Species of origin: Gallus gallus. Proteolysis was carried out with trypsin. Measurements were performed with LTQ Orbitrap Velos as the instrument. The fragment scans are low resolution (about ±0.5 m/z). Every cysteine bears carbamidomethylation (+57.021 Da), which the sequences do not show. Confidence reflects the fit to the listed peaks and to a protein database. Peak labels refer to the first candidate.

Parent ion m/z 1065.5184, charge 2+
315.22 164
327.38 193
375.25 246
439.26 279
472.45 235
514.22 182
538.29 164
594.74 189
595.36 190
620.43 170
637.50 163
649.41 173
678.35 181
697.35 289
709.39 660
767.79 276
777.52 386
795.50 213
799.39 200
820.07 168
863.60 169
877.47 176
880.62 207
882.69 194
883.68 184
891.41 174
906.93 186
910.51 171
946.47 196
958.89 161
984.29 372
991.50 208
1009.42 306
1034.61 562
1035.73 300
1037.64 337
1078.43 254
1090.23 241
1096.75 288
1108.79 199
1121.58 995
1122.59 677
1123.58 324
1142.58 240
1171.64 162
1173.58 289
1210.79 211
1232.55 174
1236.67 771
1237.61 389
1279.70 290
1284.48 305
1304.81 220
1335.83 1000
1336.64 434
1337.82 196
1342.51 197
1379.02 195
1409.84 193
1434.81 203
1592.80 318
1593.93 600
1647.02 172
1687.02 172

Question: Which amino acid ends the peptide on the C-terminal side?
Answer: Arginine, i.e. R.

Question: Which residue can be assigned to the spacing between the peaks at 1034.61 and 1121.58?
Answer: The gap amounts to 86.97; the matching residue is serine (S) at residue mass 87.03.

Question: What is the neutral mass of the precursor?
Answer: Neutral mass: 2129.022 Da; formula: (m/z − 1.00728) × 2.

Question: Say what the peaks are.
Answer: 709.39 -> y5, 1034.61 -> y8, 1121.58 -> y9, 1236.67 -> y10, 1335.83 -> y11, 1434.81 -> y12, 1592.80 -> y14, 910.51 -> y16²⁺, 984.29 -> y17²⁺, 439.26 -> b3, 538.29 -> b4, 595.36 -> b5, 795.50 -> b7, 1009.42 -> b9, 678.35 -> b6-H2O, 777.52 -> b7-H2O, 877.47 -> b8-NH3, 991.50 -> b9-H2O, 1035.73 -> y8 M+1, 1122.59 -> y9 M+1, 1237.61 -> y10 M+1, 1336.64 -> y11 M+1

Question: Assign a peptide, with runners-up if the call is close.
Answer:
1. YFQVGTVVDSPIDFYHSR | 99%

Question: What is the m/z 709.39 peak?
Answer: Peak at m/z 709.39, assigned y5: the last 5 residues (FYHSR), charge 1+.

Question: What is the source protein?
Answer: Deoxynucleotidyltransferase terminal interacting protein 2 (DNTTIP2, A0A8V0ZY18), residues 729 to 746.

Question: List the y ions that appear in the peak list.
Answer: y5, y8, y9, y10, y11, y12, y14, y16 and y17.

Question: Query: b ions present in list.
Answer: b3, b4, b5, b7 and b9.